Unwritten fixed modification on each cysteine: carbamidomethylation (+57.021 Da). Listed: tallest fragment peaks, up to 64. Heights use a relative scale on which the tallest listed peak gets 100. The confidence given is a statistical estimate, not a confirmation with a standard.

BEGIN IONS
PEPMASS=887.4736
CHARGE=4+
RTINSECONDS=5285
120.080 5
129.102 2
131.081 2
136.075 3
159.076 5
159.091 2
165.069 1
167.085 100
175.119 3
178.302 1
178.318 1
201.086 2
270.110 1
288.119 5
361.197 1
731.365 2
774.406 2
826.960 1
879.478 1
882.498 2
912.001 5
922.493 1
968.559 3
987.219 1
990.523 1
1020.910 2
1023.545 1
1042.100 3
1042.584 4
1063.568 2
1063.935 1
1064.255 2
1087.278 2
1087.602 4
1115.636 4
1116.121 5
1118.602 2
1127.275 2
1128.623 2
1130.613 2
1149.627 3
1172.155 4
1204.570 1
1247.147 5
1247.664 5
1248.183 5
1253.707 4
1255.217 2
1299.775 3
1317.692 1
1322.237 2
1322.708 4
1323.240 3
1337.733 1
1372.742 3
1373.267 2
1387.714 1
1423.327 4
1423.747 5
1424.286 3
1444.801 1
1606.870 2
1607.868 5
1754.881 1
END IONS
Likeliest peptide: TGEAETITTHYLFFLGLYRALYLVNWIWR (prob. 90%)
Monoisotopic mass: 3545.8500 Da; Precursor error: +4.3 ppm; Intensity explained: 25%; Residues the ladder does not order: T1-G2, E5-T8, G16-L17, Y18-L21, Y22-V24, N25-I27
Peak labels: {"imm F": 120.080, "a2": 131.081, "imm Y": 136.075, "b2": 159.076, "imm W": 159.091, "y1": 175.119, "b3-H2O": 270.110, "b3": 288.119, "y2": 361.197, "y5": 774.406, "y12(2+)": 826.960, "y14(2+)": 912.001, "y15(2+)": 968.559, "y16(2+)": 1042.100, "y25(3+)": 1063.568, "y17(2+)": 1115.636, "y8": 1149.627, "y18(2+)": 1172.155, "b11": 1204.570, "y19(2+)": 1253.707, "y20(2+)": 1322.237, "y21(2+)": 1372.742}

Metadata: The sample was prepared from Homo sapiens. The sample was digested using trypsin. Spectra were recorded on Orbitrap Fusion Lumos using HCD fragmentation.